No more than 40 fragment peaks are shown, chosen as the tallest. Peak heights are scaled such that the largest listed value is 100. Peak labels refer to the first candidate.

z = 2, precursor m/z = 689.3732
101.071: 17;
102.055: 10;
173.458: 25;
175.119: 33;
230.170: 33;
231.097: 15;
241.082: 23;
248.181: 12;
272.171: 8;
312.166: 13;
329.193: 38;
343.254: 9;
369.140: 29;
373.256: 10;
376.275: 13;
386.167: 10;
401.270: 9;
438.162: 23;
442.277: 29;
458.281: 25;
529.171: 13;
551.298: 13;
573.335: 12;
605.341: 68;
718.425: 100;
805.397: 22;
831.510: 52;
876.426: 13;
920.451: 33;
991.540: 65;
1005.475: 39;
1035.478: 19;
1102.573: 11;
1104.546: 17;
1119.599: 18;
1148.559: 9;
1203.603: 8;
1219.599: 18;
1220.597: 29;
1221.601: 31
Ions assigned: {"imm E": 102.055, "y1": 175.119, "tag ion": 230.170, "b1": 343.254, "y3": 373.256, "b2": 458.281, "y5": 573.335, "b5": 805.397, "b6": 876.426, "y8": 920.451, "b7": 1005.475, "y9": 1035.478, "b8": 1104.546, "b9": 1203.603}
Peptide: [+229.1629]-LDSMEAEVVR (very likely, 90%)
PTMs: a TMT 6/10/11-plex tag on the N-terminus; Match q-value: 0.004; Precursor neutral mass: 1376.732 Da; Order not fixed by the main ion series: S3-E5

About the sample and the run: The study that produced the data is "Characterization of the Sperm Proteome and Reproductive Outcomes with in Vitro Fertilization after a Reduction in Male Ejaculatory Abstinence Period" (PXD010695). Sample: Homo sapiens. Conditions of this sample: material: sperm from semen; clinical group: normal. Enzymatic digestion was performed using trypsin. Fragmentation: HCD; instrument: Orbitrap Fusion.